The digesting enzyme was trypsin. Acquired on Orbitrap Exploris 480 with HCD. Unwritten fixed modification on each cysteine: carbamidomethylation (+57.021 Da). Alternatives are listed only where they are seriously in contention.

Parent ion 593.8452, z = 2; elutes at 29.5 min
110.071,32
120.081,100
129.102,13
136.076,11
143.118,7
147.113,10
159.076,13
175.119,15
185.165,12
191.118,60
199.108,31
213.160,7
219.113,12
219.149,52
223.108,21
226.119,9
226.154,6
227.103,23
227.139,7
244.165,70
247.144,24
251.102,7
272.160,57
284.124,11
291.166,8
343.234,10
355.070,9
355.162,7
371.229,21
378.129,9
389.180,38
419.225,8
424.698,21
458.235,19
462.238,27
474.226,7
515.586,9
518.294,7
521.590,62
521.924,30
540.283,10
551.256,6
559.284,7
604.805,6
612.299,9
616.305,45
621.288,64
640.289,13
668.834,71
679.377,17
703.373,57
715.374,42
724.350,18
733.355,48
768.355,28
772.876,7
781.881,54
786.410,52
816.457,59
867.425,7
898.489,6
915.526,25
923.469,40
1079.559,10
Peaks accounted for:
- 129.102: y1-H2O
- 147.113: y1
- 159.076: b2
- 244.165: a3
- 272.160: b3
- 291.166: y3
- 343.234: a4
- 371.229: b4
- 419.225: y4
- 518.294: y5
- 703.373: y7
- 816.457: y8
- 915.526: y9
Rank 1: TGLVIGQVQSGK (99%)
Modifications: none
Chemical formula: C51H91N15O17
Monoisotopic mass: 1185.6717 Da
Precursor mass error: +3.5 ppm
Intensity explained: 22%
Protein: Z1 domain-containing protein (OHA16_21205, A0ABZ1U3W6)
Organism: Kitasatospora purpeofusca
Neutral mass: 1185.676 Da
Order not shown by the fragments: T1-G2, G6-Q7, S10-G11